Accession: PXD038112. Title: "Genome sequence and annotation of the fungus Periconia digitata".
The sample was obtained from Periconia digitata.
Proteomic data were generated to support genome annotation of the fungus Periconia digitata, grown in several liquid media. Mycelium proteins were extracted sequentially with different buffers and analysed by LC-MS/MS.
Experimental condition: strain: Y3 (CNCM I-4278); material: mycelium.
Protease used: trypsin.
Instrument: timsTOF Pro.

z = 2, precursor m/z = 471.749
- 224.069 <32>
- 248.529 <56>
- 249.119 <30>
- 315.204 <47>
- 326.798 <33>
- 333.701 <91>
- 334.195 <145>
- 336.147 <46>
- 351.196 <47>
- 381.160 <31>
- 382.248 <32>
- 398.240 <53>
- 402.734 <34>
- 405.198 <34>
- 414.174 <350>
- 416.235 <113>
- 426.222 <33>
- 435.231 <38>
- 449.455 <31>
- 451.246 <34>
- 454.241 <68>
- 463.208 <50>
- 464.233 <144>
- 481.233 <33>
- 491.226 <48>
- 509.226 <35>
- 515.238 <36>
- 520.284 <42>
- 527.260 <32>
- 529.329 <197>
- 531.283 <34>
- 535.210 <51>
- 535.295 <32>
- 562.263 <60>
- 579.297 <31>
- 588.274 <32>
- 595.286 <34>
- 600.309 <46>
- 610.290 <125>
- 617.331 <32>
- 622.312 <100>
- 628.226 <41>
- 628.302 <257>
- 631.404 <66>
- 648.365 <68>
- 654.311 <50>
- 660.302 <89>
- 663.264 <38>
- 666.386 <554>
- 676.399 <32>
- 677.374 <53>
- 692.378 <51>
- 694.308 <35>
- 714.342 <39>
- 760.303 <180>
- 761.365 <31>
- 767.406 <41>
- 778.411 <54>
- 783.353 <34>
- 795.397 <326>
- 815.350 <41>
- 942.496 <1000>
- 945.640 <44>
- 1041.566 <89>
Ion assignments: a2+ = 249.119, y3+ = 315.204, y6++ = 333.701, y4-H2O+ = 398.240, b3+ = 414.174, internal EHIT = 481.233, b4+ = 527.260, y5+ = 529.329, a5+ = 600.309, b5-H2O+ = 610.290, b5+ = 628.302, y6-H2O+ = 648.365, y6+ = 666.386, y7-NH3+ = 778.411, prec+ = 942.496
Top hit: FEHITPAK (strong)
Modifications: none
Share of listed intensity explained: 51%
Protein match: Electron transfer flavoprotein-ubiquinone oxidoreductase (PDIGIT_LOCUS13152, A0A9W4US61)
Observed mass: 941.483 Da